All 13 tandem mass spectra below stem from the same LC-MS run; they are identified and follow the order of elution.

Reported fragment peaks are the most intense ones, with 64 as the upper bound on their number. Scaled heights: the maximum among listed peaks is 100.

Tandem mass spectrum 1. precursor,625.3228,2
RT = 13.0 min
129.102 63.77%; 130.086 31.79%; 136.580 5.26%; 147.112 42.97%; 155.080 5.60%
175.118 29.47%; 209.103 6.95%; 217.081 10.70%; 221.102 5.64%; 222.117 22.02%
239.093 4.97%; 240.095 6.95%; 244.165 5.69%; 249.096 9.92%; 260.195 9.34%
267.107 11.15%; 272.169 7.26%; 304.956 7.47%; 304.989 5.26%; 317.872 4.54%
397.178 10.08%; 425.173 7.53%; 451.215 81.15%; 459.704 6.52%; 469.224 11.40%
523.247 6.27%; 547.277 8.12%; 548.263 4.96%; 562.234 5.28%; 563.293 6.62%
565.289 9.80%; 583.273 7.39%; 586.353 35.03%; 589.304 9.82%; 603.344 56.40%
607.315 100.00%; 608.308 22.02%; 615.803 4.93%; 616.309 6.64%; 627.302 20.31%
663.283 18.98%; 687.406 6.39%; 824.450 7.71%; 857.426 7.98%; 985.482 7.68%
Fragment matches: 129.102 y1-H2O; 147.112 y1; 586.353 y6; 130.086 y1-NH3; 663.283 b6; 217.081 b2; 397.178 a4; 260.195 y2; 824.450 y8; 425.173 b4; 616.309 precursor-NH3(2+); 459.704 b9(2+); 687.406 y7; 562.234 b5
Best candidate: SEAHHTPGTALK as its M+1 isotope (probable)
Calculated mass: 1247.6258 Da | Bonds covered: 7 of 11 | From protein: A-kinase anchor protein 17B (Akap17b, A2A3V1) | Stretches of unproven order: S1-E2, A3-H4, P7-T9

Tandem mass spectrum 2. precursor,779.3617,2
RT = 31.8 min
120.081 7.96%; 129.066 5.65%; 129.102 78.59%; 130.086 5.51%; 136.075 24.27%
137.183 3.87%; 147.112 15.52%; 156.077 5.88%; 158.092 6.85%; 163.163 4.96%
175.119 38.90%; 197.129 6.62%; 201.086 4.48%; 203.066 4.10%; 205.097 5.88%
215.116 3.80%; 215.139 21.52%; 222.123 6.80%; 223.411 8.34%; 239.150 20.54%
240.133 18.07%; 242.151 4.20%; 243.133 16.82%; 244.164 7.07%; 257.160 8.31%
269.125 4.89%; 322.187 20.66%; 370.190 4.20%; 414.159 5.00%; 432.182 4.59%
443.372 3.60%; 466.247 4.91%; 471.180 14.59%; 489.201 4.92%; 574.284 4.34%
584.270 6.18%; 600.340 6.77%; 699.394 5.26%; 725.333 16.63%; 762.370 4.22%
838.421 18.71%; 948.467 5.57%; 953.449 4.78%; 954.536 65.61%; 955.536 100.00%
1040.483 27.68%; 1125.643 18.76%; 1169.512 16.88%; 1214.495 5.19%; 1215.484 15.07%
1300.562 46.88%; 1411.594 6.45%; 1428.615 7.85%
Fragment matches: 1300.562 y10; 175.119 y1; 1040.483 y8; 136.075 immonium Y; 239.150 b2-H2O; 838.421 y6; 240.133 b2-NH3; 1169.512 y9; 725.333 y5; 257.160 b2; 1428.615 y11; 158.092 y1-NH3; 1411.594 y11-NH3; 466.247 y3; 953.449 y7; 370.190 b3-H2O
Best candidate: KQMESDIQMYQR as its M+1 isotope (confident)
Calculated mass: 1555.7123 Da | Bonds covered: 9 of 11 | From protein: Centromere-associated protein E (Cenpe, Q6RT24) | Stretches of unproven order: Q8-M9, Y10-Q11

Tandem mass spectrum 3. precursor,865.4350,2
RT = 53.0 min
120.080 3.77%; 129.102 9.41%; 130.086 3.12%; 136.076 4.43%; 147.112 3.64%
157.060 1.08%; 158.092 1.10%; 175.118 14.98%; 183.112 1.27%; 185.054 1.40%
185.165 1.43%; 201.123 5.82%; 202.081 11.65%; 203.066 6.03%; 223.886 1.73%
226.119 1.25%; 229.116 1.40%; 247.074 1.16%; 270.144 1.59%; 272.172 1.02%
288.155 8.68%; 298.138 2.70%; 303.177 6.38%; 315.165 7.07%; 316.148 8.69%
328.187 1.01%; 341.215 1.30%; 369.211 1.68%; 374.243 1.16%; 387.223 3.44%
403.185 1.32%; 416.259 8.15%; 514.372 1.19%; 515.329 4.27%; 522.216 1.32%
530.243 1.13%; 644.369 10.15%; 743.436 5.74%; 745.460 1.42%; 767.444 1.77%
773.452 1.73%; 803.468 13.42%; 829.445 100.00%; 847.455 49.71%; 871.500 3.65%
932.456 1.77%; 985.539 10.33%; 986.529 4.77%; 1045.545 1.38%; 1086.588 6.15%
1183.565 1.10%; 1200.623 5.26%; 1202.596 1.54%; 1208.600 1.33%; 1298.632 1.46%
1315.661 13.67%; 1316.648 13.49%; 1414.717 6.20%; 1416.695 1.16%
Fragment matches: 175.118 y1; 1315.661 y11; 985.539 y8; 644.369 y5; 316.148 b3; 288.155 a3; 416.259 y3; 303.177 y2; 1414.717 y12; 1086.588 y9; 203.066 b2; 743.436 y6; 1200.623 y10; 515.329 y4; 871.500 y7; 298.138 b3-H2O; 1298.632 y11-NH3; 185.054 b2-H2O; 341.215 internal-VLQ; 530.243 b5; 158.092 y1-NH3; 328.187 internal-N(+0.98)LV
Best candidate: SN(+0.98)LVDNTNQVEVLQR (confident)
Calculated mass: 1728.8642 Da | Mass error: -5.1 ppm | Bonds covered: 13 of 14 | Stretches of unproven order: S1-N2

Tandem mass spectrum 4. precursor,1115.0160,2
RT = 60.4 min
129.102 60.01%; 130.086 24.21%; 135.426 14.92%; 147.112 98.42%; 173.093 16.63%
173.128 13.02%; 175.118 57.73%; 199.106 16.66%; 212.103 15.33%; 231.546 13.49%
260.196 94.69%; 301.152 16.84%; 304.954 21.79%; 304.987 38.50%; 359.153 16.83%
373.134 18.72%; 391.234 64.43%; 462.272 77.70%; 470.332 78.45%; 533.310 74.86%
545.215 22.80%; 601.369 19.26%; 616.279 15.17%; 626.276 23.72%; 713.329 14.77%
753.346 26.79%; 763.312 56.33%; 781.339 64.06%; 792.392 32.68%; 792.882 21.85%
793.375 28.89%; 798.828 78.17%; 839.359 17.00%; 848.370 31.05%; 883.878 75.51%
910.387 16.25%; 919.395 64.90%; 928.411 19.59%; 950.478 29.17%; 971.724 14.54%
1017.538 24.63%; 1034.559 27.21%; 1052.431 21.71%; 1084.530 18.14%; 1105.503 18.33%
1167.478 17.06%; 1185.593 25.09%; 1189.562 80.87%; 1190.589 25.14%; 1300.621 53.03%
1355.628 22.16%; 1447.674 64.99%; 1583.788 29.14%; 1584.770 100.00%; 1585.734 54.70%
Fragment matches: 1584.770 y14; 147.112 y1; 260.196 y2; 798.828 b15(2+); 462.272 y4; 883.878 b17(2+); 533.310 y5; 1447.674 y13; 919.395 b18(2+); 391.234 y3; 781.339 b8; 129.102 y1-H2O; 763.312 b14(2+); 1300.621 y12; 848.370 b16(2+); 753.346 a8; 1185.593 y11; 130.086 y1-NH3; 626.276 b7-H2O; 545.215 b6; 792.882 y14(2+); 928.411 b9; 373.134 internal-GEAD; 1105.503 precursor-H2O(2+); 1084.530 y10; 839.359 b16-H2O(2+); 359.153 b4; 173.093 b2; 910.387 b9-H2O; 212.103 b3-H2O
Best candidate: ATGEADVHFDTHEDAVAAMLK as its M+1 isotope (confident)
Calculated mass: 2227.0215 Da | Bonds covered: 15 of 20 | From protein: G-rich sequence factor 1 (Grsf1, Q8C5Q4) | Stretches of unproven order: A1-T2, G3-E4, A5-D6, H12-D14

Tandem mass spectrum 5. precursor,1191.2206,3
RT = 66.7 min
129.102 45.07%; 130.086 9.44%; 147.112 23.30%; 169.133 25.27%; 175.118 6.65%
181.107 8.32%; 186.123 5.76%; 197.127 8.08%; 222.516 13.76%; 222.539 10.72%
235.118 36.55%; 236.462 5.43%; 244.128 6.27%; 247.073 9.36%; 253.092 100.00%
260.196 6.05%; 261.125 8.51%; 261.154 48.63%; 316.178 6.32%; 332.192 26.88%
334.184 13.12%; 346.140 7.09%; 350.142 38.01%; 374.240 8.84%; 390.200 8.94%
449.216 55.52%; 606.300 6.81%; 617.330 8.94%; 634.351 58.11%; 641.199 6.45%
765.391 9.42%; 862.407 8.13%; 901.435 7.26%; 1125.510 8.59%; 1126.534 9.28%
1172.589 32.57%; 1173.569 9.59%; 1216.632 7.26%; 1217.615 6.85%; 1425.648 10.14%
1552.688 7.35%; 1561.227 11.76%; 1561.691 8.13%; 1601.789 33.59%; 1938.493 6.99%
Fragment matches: 634.351 y5; 449.216 b4; 261.154 y2; 129.102 y1-H2O; 350.142 internal-PHD; 169.133 a2; 147.112 y1; 334.184 b3; 130.086 y1-NH3; 765.391 y6; 617.330 y5-NH3; 374.240 y3; 197.127 b2; 316.178 b3-H2O; 244.128 y2-NH3
Best candidate: VPHDPVALEEHFRDDDEGPVSNQGYMPYLNK as its M+3 isotope (probable)
Calculated mass: 3567.6365 Da | Bonds covered: 8 of 30 | From protein: Switch-associated protein 70 (Swap70, Q6A028) | Stretches of unproven order: V1-P2, P5-Y25, P27-Y28

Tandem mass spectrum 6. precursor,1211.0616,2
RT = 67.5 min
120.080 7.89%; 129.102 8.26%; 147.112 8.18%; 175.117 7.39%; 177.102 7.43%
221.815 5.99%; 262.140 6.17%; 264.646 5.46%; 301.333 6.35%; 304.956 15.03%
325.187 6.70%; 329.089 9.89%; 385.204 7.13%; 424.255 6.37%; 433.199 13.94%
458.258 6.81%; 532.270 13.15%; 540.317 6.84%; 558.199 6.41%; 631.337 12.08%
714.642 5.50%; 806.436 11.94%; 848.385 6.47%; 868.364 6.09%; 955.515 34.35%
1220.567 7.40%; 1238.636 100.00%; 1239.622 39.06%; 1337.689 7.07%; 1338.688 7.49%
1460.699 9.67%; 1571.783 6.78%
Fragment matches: 1238.636 y12; 955.515 y9; 433.199 y4; 532.270 y5; 631.337 y6; 329.089 b3-H2O; 129.102 y1-H2O; 147.112 y1; 120.080 immonium F; 1338.688 y13 isotope; 1337.689 y13; 1571.783 y15; 325.187 internal-PQV; 558.199 b5-H2O; 424.255 internal-PQVV; 262.140 y2
Best candidate: EGC(+57.02)QTC(+57.02)LSFVPGEPQVVVGNDK as its M+1 isotope (probable)
Calculated mass: 2419.1148 Da | Bonds covered: 9 of 21 | From protein: Chromosome-associated kinesin KIF4 (Kif4, P33174) | Stretches of unproven order: E1-L7, S8-F9, P11-E13, P14-V16, G19-N20

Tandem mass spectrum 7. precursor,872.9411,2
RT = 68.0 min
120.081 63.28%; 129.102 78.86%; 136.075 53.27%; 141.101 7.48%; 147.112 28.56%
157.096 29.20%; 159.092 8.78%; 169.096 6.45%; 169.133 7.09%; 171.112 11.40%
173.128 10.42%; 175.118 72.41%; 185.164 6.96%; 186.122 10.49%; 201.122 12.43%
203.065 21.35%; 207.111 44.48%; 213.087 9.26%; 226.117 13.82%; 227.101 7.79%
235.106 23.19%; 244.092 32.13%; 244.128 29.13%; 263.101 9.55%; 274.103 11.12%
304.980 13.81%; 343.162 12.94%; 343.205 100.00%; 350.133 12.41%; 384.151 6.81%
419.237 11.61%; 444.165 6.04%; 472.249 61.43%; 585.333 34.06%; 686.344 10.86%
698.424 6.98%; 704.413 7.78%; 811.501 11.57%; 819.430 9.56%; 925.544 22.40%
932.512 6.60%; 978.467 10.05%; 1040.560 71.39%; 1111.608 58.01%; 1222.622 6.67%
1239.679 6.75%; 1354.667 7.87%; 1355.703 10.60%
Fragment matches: 343.205 y3; 129.102 a2; 175.118 y1; 120.081 immonium F; 472.249 y4; 1111.608 y10; 207.111 internal-SF-CO; 585.333 y5; 244.092 internal-DQ; 157.096 b2; 244.128 b3; 235.106 internal-SF; 925.544 y8; 226.117 b3-H2O; 343.162 internal-N(+0.98)NL; 350.133 internal-SFD; 811.501 y7; 263.101 internal-FD; 227.101 internal-EP; 141.101 internal-PA-CO; 169.096 internal-PA
Best candidate: GVSFDQAN(+0.98)NLLIEPAR (probable)
Calculated mass: 1743.8792 Da | Mass error: -6.6 ppm | Bonds covered: 9 of 15 | From protein: Protein scribble homolog (Scrib, Q80U72) | Stretches of unproven order: G1-V2, F4-Q6, A7-N8, P14-A15

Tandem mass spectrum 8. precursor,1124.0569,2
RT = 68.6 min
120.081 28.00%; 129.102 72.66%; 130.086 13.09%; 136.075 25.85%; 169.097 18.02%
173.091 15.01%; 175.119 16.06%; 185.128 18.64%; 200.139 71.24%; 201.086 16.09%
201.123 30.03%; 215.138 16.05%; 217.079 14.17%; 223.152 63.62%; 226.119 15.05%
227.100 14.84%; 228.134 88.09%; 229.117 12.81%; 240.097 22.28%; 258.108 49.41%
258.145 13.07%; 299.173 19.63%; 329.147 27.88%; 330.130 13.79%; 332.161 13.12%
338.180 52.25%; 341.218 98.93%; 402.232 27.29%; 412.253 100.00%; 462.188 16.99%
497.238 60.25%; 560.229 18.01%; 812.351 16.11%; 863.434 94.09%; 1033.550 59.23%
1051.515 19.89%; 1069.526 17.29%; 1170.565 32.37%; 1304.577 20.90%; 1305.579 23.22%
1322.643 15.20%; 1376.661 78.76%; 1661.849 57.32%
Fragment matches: 412.253 b4; 341.218 b3; 863.434 y8; 228.134 b2; 1376.661 y13; 129.102 y1-H2O; 200.139 a2; 201.123 y2-NH3; 402.232 y4; 136.075 immonium Y; 1051.515 y10; 185.128 internal-LA; 215.138 internal-IT; 227.100 internal-PE; 130.086 y1-NH3; 229.117 internal-EV
Best candidate: NLLAITEDPEVSTPSYNPSAK as its M+1 isotope (probable)
Calculated mass: 2245.1114 Da | Bonds covered: 7 of 20 | From protein: E3 ubiquitin-protein ligase PDZRN3 (Pdzrn3, Q69ZS0) | Stretches of unproven order: N1-L2, I5-D8, P9-V11, S12-T13, P14-N17, P18-K21

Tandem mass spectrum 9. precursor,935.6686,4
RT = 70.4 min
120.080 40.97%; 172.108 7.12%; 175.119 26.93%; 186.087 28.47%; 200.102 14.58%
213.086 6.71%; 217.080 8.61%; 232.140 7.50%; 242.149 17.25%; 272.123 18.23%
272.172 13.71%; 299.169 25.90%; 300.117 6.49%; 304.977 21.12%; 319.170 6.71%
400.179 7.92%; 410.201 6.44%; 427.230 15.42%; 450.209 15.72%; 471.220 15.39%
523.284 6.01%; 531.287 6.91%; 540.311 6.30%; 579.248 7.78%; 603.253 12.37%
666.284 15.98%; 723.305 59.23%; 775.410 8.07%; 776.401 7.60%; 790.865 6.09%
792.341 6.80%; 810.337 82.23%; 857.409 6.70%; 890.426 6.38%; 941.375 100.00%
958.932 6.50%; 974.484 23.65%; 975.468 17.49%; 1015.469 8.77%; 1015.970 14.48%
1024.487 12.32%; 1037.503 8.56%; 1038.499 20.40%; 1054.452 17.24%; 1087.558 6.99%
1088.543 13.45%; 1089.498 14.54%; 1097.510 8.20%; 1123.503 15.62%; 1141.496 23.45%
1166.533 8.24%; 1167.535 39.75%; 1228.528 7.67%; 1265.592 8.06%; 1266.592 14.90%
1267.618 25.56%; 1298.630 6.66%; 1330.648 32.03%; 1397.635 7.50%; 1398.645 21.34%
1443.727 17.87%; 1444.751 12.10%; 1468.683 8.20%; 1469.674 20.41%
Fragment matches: 941.375 y9; 810.337 y8; 723.305 y7; 120.080 immonium F; 175.119 y1; 1141.496 y11; 1054.452 y10; 666.284 y6; 450.209 y4; 1123.503 b10-H2O; 200.102 b2; 1015.970 b19-NH3(2+) isotope; 1015.469 b19-NH3(2+); 217.080 internal-ES; 1097.510 b20(2+); 579.248 y5; 1228.528 y12; 232.140 y2; 172.108 a2; 319.170 y3; 857.409 b16-H2O(2+); 958.932 b18-NH3(2+)
Best candidate: QAPQVHVDHEVAHGPESDLFSETSSIMSGSEMSGR as its M+1 isotope (probable)
Calculated mass: 3737.6686 Da | Bonds covered: 14 of 34 | From protein: Elongator complex protein 1 (Elp1, Q7TT37) | Stretches of unproven order: Q1-A2, P3-F20, S21-T23

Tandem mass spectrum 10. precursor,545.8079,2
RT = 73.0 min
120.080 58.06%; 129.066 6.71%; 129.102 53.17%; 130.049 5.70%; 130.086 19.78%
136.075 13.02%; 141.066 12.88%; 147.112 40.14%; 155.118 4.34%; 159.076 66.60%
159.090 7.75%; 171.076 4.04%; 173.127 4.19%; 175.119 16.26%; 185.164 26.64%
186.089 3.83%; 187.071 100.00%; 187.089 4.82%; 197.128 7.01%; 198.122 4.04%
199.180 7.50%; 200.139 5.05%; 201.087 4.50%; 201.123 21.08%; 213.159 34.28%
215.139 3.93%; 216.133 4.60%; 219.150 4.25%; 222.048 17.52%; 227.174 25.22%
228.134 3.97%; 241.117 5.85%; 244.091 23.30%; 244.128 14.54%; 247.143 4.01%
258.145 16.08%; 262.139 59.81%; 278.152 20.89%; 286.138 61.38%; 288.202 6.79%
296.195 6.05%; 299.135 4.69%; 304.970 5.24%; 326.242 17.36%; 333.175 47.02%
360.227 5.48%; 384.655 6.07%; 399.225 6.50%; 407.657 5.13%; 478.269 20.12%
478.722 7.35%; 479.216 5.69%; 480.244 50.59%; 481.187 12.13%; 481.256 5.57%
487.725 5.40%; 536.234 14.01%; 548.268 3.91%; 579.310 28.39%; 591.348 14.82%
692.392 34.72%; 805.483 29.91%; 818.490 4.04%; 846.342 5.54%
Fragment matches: 187.071 b2; 159.076 a2; 286.138 b3; 262.139 y2; 120.080 immonium F; 129.102 y1-H2O; 480.244 y4; 333.175 y3; 147.112 y1; 692.392 y6; 213.159 internal-VL; 805.483 y7; 579.310 y5; 185.164 internal-VL-CO; 227.174 internal-LL; 130.086 y1-NH3; 326.242 internal-VLL; 258.145 a3; 244.128 y2-H2O; 199.180 internal-LL-CO; 399.225 b4; 360.227 internal-LVF; 219.150 internal-VF-CO; 247.143 internal-VF
Best candidate: DAVLLVFAN(+0.98)K (confident)
Calculated mass: 1089.6070 Da | Mass error: -5.3 ppm | Bonds covered: 8 of 9 | Stretches of unproven order: D1-A2

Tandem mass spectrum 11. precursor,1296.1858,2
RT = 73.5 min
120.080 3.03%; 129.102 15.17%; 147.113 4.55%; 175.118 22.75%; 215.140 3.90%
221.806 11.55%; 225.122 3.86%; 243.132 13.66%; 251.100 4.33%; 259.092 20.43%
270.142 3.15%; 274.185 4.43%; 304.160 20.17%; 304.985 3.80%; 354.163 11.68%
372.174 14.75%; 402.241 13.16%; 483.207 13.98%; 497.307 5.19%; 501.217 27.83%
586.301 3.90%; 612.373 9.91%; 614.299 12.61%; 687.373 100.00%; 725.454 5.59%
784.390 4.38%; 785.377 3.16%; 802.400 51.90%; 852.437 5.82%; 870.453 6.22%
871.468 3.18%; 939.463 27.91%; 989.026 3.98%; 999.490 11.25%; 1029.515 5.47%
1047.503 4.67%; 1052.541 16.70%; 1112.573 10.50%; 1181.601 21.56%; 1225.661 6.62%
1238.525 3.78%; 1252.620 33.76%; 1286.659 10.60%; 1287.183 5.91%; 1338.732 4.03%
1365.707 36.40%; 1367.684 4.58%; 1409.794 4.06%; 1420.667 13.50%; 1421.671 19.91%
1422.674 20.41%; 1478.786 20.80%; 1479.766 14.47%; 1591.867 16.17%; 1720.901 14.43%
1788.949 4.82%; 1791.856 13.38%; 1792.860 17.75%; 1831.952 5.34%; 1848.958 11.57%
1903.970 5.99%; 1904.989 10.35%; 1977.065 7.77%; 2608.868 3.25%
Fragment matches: 687.373 y6; 802.400 y7; 1365.707 y12; 1252.620 y11; 939.463 y8; 501.217 b4; 175.118 y1; 1478.786 y13; 259.092 internal-EE; 1052.541 y9; 1591.867 y14; 372.174 b3; 1720.901 y15; 483.207 b4-H2O; 243.132 b2; 402.241 y3; 614.299 b5; 354.163 b3-H2O; 1848.958 y16; 999.490 b8; 1286.659 precursor-H2O(2+); 1112.573 b9; 1904.989 b16 isotope; 1977.065 y17; 1225.661 b10; 870.453 b7; 1903.970 b16; 1287.183 precursor-NH3(2+); 852.437 b7-H2O; 1831.952 y16-NH3; 1788.949 b15; 274.185 y2; 784.390 y7-H2O; 1409.794 b12; 1338.732 b11; 989.026 y17(2+); 586.301 a5; 215.140 a2; 225.122 b2-H2O; 785.377 y7-NH3
Best candidate: EIEELKQELILAEIHN(+0.98)GVEQVR as its M+1 isotope (probable)
Calculated mass: 2589.3650 Da | Bonds covered: 18 of 21 | From protein: Aminoacyl tRNA synthase complex-interacting multifunctional protein 1 (Aimp1, P31230) | Stretches of unproven order: E1-I2, G17-E19

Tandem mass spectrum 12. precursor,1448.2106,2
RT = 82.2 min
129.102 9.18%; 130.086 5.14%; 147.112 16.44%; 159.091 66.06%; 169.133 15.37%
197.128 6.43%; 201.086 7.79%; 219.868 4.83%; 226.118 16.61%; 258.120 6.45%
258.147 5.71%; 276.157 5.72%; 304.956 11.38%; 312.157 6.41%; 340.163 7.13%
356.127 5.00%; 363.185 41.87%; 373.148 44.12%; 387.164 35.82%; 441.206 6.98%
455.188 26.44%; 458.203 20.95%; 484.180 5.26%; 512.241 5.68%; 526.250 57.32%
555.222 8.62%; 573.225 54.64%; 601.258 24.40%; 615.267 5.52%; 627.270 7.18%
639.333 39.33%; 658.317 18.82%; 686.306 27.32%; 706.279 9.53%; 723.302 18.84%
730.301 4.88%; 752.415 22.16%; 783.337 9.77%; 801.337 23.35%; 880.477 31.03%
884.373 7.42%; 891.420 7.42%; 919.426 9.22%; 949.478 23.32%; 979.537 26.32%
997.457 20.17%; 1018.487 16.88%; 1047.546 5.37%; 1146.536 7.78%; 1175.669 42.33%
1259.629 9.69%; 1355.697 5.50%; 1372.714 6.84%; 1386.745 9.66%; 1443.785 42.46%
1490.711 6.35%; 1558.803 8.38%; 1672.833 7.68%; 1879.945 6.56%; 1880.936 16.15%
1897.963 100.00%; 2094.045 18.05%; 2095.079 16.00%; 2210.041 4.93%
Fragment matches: 1897.963 y17; 159.091 immonium W; 526.250 y4; 573.225 b5; 373.148 internal-WAD; 1443.785 y13; 1175.669 y10; 363.185 y3; 639.333 y5; 387.164 b3; 880.477 y7; 686.306 b6; 455.188 internal-PQND; 979.537 y8; 801.337 b7; 949.478 y17(2+); 752.415 y6; 458.203 b4; 997.457 b9; 658.317 a6; 226.118 internal-PQ; 147.112 y1; 1880.936 y17-NH3; 169.133 internal-PV-CO; 783.337 b7-H2O; 1386.745 y12; 129.102 y1-H2O; 555.222 b5-H2O; 1558.803 y14; 201.086 b2; 1672.833 y15; 340.163 internal-PQN; 1879.945 y17-H2O; 258.120 internal-WA; 197.128 internal-PV; 312.157 internal-DPV; 276.157 y2; 258.147 y2-H2O; 1047.546 y19(2+); 130.086 y1-NH3
Best candidate: AEWADIDPVPQNDGPNPVVQIIYSEK as its M+1 isotope (confident)
Calculated mass: 2893.4134 Da | Bonds covered: 20 of 25 | From protein: Protein farnesyltransferase/geranylgeranyltransferase type-1 subunit alpha (Fnta, Q61239) | Stretches of unproven order: A1-E2, P8-V9, P10-Q11, P15-N16, P17-V18

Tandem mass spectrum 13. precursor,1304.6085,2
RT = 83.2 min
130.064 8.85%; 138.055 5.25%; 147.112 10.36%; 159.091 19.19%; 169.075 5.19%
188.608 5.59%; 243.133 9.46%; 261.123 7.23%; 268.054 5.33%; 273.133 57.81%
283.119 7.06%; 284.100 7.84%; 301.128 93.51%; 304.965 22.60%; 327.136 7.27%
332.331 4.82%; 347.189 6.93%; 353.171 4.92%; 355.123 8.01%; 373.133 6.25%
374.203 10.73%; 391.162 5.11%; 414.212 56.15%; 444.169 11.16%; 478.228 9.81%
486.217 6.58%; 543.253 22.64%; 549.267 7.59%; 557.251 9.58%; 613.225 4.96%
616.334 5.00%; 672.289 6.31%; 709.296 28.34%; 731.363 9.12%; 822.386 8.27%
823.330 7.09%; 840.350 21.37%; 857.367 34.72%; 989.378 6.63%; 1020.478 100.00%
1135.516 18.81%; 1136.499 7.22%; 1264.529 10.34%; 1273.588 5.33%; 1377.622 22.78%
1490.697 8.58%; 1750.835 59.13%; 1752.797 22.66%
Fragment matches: 1020.478 y9; 301.128 b2; 1750.835 y15; 273.133 a2; 414.212 b3; 857.367 b7; 709.296 y6; 1377.622 y12; 543.253 b4; 840.350 b7-NH3; 159.091 immonium W; 1135.516 y10; 444.169 internal-EENA; 374.203 internal-PYL; 147.112 y1; 1264.529 y11; 478.228 y4; 243.133 internal-IE; 1490.697 y13; 822.386 y7; 355.123 internal-EEN-H2O; 284.100 b2-NH3; 549.267 y5; 261.123 internal-PY; 283.119 b2-H2O; 347.189 y3; 486.217 internal-IEEN; 672.289 b5; 373.133 internal-EEN; 616.334 internal-PYLLE
Best candidate: NWIEENAPYLLEDPTLC(+57.02)AMAEK as its M+1 isotope (confident)
Calculated mass: 2606.2033 Da | Bonds covered: 16 of 21 | From protein: Aldo-keto reductase family 1, member C-like (Akr1cl, Q3UXL1) | Stretches of unproven order: N1-W2, N6-A7, P8-Y9, P14-T15, A20-E21

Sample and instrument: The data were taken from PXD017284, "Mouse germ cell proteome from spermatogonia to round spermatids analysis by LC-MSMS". Taxon: Mus musculus. Conditions of this sample: material: male germ cells; fraction: fraction 1. Protease for the digest: trypsin. The instrument in this experiment was Q Exactive HF; ions were fragmented by HCD.